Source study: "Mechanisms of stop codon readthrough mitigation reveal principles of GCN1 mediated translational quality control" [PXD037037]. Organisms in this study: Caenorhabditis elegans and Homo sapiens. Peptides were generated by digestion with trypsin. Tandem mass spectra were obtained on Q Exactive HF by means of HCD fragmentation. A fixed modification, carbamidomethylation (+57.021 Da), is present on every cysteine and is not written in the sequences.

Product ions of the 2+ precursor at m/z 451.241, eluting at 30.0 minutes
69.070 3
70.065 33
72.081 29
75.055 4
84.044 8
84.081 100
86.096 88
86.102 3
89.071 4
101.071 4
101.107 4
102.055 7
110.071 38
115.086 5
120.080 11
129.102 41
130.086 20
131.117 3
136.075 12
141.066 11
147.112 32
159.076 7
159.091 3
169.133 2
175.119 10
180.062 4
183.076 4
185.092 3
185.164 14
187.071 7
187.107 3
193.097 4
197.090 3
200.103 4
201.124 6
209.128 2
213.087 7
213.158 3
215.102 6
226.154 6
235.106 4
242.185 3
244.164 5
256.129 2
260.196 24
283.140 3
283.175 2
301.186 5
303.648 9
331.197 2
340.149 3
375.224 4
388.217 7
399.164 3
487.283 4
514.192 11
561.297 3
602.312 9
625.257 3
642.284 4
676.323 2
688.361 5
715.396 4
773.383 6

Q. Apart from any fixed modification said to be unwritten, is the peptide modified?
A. No, there is none to report.

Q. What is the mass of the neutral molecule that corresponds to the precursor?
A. First m/z − 1.00728, then × 2: 900.467 Da.

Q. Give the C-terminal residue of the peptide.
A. It is lysine (K).

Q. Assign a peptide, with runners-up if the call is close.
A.
#1 KPDWDLK (confidence 99%)

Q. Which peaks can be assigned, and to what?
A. 70.065: imm P, 84.081: imm K-NH3, 86.096: imm L/I, 101.107: a1, 129.102: y1-H2O, 130.086: y1-NH3, 147.112: y1, 159.091: imm W, 209.128: b2-NH3, 226.154: b2, 242.185: y2-H2O, 260.196: y2, 375.224: y3, 399.164: int. PDW, 514.192: int. PDWD, 561.297: y4, 625.257: b5-NH3, 642.284: b5, 676.323: y5, 773.383: y6

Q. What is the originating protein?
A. Coiled-coil domain-containing protein 12 (CCDC12, Q8WUD4, Homo sapiens), residues 111 to 117.

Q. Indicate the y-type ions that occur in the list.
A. y1, y2, y3, y4, y5 and y6.

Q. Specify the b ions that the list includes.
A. b2 and b5.

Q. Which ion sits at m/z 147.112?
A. m/z 147.112 is labelled y1, which refers to the last residue (K), charge 1+.